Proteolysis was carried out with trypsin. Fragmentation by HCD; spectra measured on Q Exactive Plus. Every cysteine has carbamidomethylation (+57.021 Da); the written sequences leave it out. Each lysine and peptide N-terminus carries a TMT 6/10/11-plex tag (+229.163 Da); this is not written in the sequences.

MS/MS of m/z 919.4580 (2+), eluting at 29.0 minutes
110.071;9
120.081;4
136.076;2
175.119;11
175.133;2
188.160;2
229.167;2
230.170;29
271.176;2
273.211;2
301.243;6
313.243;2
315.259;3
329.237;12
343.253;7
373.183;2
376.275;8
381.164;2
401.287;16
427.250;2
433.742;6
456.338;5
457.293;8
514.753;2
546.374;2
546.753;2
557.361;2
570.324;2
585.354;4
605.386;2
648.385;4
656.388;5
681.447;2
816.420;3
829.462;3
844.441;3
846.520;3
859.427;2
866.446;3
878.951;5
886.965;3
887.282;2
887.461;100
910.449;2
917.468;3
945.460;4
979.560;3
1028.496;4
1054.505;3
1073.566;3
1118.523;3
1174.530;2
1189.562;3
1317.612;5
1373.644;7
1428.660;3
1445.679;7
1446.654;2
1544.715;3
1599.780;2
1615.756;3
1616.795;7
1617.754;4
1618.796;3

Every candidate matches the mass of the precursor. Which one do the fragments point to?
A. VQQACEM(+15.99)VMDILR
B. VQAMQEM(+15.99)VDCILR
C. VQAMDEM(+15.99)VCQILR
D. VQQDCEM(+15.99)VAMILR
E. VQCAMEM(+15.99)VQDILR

A, peptide VQQACEM(+15.99)VMDILR.

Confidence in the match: 0.90
Competing matches: VQQACEMVM(+15.99)DILR (0.10)
Peak annotations for the first candidate:
175.119,y(1)
230.170,tag ion
271.176,y(2)-NH3
301.243,a(1)
329.237,b(1)
401.287,y(3)
457.293,b(2)
557.361,a(3)
585.354,b(3)
656.388,b(4)
816.420,b(5)
829.462,y(7)-CH4SO
887.461,prec-CH4SO++
910.449,prec-H2O++
917.468,a(6)
945.460,b(6)
1028.496,b(7)-CH4SO
1118.523,y(9)-CH4SO
1174.530,b(8)-NH3
1189.562,y(10)-CH4SO
1445.679,y(12)-CH4SO